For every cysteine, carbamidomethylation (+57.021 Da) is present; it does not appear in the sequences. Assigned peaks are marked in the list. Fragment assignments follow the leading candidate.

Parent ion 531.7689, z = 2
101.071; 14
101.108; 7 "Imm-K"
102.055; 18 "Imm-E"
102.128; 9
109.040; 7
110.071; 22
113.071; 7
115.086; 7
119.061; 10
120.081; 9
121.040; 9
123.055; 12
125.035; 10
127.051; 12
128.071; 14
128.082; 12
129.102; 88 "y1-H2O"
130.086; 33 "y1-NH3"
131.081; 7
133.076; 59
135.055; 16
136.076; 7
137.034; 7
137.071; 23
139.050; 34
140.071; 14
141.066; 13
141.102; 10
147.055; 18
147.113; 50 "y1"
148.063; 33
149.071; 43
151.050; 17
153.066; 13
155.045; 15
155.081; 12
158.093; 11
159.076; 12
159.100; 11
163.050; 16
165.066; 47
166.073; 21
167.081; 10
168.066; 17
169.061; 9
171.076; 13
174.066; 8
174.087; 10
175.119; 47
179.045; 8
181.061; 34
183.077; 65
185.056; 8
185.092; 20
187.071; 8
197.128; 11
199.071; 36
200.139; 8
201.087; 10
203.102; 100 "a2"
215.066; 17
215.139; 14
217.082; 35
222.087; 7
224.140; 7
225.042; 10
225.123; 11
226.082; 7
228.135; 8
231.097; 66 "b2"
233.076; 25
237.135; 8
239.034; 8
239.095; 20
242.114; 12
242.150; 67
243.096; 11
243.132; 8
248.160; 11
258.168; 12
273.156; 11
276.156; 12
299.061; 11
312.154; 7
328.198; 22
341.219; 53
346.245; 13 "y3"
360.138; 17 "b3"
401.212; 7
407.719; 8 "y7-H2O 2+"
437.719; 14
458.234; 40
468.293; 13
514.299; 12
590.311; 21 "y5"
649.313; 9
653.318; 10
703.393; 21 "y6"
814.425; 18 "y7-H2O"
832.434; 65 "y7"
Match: TEELEDAKK (confidence 0.99)
PTMs: none
Elemental formula: C44H75N11O19
Calculated mass: 1061.5241 Da
Intensity explained: 27%
Bonds covered: 5 of 8
Measured neutral mass: 1061.523 Da
Residues the ladder does not order: T1-E2, E5-D6, A7-K8

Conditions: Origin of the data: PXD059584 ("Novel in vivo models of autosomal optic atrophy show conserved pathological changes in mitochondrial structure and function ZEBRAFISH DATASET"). The sample originates from Danio rerio. The study tests how loss of Opa1, the gene behind autosomal optic atrophy, affects mitochondrial proteins in vivo, using zebrafish opa1 crispant larvae. Heads of opa1 crispant and buffer-injected control larvae at about 123 hours post fertilisation were compared by label-free proteomics. Conditions of this sample: material: larval heads. Digestion protease: trypsin. Spectrometer: Q Exactive. Fragment m/z values are singly charged equivalents where a charge could be assigned, and as recorded otherwise.